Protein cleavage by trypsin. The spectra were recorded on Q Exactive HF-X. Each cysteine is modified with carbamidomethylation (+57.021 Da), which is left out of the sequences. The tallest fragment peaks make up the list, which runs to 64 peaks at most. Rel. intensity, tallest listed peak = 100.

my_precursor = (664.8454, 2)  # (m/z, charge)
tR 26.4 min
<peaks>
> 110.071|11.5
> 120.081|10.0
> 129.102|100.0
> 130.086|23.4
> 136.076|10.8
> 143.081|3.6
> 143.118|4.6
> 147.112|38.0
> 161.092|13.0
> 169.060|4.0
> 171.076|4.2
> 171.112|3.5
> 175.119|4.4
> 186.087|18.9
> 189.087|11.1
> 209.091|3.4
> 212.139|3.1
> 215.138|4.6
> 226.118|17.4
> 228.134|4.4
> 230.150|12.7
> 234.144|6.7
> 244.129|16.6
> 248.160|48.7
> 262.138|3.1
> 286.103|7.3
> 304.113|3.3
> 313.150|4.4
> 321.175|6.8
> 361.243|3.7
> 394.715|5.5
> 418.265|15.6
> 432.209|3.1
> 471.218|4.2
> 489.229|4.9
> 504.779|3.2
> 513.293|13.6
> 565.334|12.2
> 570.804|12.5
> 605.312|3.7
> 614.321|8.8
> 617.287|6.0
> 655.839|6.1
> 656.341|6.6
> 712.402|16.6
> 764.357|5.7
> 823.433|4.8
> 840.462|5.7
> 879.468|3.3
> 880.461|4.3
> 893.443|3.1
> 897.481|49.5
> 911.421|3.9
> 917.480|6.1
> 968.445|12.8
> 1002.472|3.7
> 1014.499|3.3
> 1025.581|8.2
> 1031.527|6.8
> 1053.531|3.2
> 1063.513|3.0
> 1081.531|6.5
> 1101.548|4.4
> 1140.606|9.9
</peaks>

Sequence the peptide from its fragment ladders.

Precursor: m/z 664.8454; charge: 2+; neutral mass: 1327.676 Da.

y series from the C-terminal end, starting value H2O + H+ (19.018):
y1 147.112: +128.094 = K
y2 248.160: +101.048 = T
y3 361.243: +113.083 = L/I
y4 418.265: +57.022 = G
y5 565.334: +147.069 = F
y6 712.402: +147.068 = F
y7 840.462: +128.060 = Q
y8 897.481: +57.019 = G
y9 1025.581: +128.100 = K
y10 1140.606: +115.025 = D
Beyond the last y ion, up to the whole peptide (MH+): 188.08 = possibly G + M, or S + T

Here is the b series, read from the N-terminus and starting from a proton (1.007):
b2 189.087: +188.080 = possibly G + M, or S + T
b3 304.113: +115.026 = D
b4 432.209: +128.096 = K
b5 489.229: +57.020 = G
b6 617.287: +128.058 = Q
b7 764.357: +147.070 = F
b8 911.421: +147.064 = F
b9 968.445: +57.024 = G
b10 1081.531: +113.086 = L/I
Interval from the last b ion to the full peptide (MH+ less H2O): 229.14 = possibly K + T

Combined: {188.080}DKGQFFGLTK. These steps give only the mass of each gap. L stands for leucine or isoleucine, which have the same mass.

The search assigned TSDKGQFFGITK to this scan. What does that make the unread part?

188.080: TS, 188.080 by calculation
The peptide's calculated mass is 1327.677 Da.

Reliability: almost certain
Ion assignments: imm(F) (120.081), y1-H2O (129.102), y1-NH3 (130.086), internal-GI-CO (143.118), y1 (147.112), a2 (161.092), b2-H2O (171.076), internal-GI (171.112), internal-GQ (186.087), b2 (189.087), internal-IT (215.138), y2-H2O (230.150), internal-DK (244.129), y2 (248.160), b3-H2O (286.103), b3 (304.113), y3 (361.243), y4 (418.265), b4 (432.209), b5-H2O (471.218), b5 (489.229), y9-NH3 2+ (504.779), y9 2+ (513.293), y5 (565.334), y10 2+ (570.804), y11-H2O 2+ (605.312), y11 2+ (614.321), b6 (617.287), prec-H2O 2+ (655.839), prec-H2O 2+ iso1 (656.341), y6 (712.402), b7 (764.357), y7-NH3 (823.433), y7 (840.462), y8-H2O (879.468), y8-NH3 (880.461), y8 (897.481), b8 (911.421), b9 (968.445), y9 (1025.581), a10 (1053.531), b10-H2O (1063.513), b10 (1081.531), y10 (1140.606)